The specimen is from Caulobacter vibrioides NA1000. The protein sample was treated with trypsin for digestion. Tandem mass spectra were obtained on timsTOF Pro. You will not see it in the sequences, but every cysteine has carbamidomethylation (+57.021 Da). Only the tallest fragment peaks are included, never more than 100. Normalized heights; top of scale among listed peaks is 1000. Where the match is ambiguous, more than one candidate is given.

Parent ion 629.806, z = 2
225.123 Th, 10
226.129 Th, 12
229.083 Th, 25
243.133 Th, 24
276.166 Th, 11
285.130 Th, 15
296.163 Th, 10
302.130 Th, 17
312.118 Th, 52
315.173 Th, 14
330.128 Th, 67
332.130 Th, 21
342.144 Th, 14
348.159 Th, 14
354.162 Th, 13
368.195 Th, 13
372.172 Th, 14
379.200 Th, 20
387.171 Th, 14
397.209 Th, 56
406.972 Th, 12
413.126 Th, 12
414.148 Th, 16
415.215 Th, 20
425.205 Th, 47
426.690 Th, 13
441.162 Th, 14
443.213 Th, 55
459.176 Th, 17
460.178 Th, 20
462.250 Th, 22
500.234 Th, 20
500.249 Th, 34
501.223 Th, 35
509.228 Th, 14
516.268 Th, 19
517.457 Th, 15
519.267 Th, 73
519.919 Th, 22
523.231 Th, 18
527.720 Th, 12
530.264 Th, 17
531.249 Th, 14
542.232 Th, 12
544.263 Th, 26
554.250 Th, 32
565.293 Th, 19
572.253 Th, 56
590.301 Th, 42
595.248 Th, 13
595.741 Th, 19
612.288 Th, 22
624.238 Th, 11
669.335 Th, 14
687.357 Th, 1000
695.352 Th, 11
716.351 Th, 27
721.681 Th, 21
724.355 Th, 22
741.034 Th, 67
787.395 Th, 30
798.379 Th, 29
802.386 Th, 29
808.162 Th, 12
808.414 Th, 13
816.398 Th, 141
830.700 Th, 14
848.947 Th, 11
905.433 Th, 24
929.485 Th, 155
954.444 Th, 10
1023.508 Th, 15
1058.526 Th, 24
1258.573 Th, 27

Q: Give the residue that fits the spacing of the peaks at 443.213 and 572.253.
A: Delta = 129.040; match: glutamate (E) (residue mass 129.043).

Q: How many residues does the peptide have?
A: Number of residues: 11.

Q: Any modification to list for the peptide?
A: No.

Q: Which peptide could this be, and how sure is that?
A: EAELEPAGWTR (confident, 99%)

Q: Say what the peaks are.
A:
ion	m/z
internal-EL-H2O	225.123
internal-EL	243.133
y2+	276.166
a3+	302.130
b3-H2O+	312.118
b3+	330.128
a4+	415.215
b4-H2O+	425.205
b4+	443.213
y3+	462.250
y4+	519.267
a5+	544.263
b5-H2O+	554.250
y10++	565.293
b5+	572.253
y5+	590.301
y6-H2O+	669.335
y6+	687.357
y7-H2O+	798.379
y7+	816.398
y8+	929.485
y9+	1058.526

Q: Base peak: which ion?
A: You are looking at y6+ at m/z 687.357, which corresponds to the last 6 residues (PAGWTR), charge 1+.

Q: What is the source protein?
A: Methyltransferase (CCNA_00554, A0A0H3C5R0), residues 164 to 174.

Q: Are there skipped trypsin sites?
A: Zero.